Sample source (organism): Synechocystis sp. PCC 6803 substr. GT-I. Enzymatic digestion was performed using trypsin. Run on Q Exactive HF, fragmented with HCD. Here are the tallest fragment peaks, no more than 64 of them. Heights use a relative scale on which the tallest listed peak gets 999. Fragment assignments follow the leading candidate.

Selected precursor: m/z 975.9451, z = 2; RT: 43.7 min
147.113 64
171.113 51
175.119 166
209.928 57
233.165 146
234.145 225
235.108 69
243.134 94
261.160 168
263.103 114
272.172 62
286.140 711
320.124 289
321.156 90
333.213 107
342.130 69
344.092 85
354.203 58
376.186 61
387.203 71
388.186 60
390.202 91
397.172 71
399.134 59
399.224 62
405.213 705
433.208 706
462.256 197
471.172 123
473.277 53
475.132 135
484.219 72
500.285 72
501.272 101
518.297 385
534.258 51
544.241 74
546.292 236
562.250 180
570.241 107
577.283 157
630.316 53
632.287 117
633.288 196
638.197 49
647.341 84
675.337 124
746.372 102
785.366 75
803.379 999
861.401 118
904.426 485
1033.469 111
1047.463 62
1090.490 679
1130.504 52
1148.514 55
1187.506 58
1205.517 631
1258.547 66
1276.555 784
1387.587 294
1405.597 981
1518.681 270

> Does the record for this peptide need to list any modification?
Modifications to report: none.

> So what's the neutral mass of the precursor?
With 1.00728 as the proton mass, (m/z − 1.00728) × 2 = 1949.876 Da.

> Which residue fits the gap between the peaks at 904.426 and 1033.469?
A residue mass of 129.043, that of glutamate (E), matches the observed gap of 129.043.

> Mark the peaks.
| m/z | ion |
|---|---|
| 803.38 | y(7) |
| 1405.60 | y(13) |
| 1276.56 | y(12) |
| 286.14 | b(3) |
| 433.21 | b(4) |
| 405.21 | a(4) |
| 1090.49 | y(10) |
| 1205.52 | y(11) |
| 904.43 | y(8) |
| 518.30 | a(5) |
| 1387.59 | y(13)-18 |
| 320.12 | int. GDF |
| 1518.68 | y(14) |
| 546.29 | b(5) |
| 234.15 | y(2) |
| 462.26 | y(4) |
| 261.16 | int. FI |
| 577.28 | y(5) |
| 233.17 | int. FI-28 |
| 675.34 | b(6) |
| 471.17 | int. PEDE |
| 861.40 | b(8) |
| 263.10 | int. DF |
| 1033.47 | y(9) |
| 570.24 | int. PEDEV |
| 333.21 | y(3) |
| 746.37 | b(7) |
| 243.13 | int. IE |
| 390.20 | int. FIE |
| 647.34 | a(6) |
| 785.37 | y(7)-18 |
| 235.11 | int. DF-28 |
| 342.13 | int. PED |
| 1258.55 | y(12)-18 |
| 147.11 | y(1) |
| 1047.46 | b(10) |
| 376.19 | int. DFI |
| 1187.51 | y(11)-18 |
| 1148.51 | b(11) |
| 1130.50 | b(11)-18 |
| 171.11 | b(2) |

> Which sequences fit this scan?
LGDFIEADGETPEDEVSK
Confidence: confident

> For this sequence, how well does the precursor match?
With a calculated m/z of 975.9444, the error comes to +0.7 ppm.

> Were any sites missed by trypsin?
Count: 0.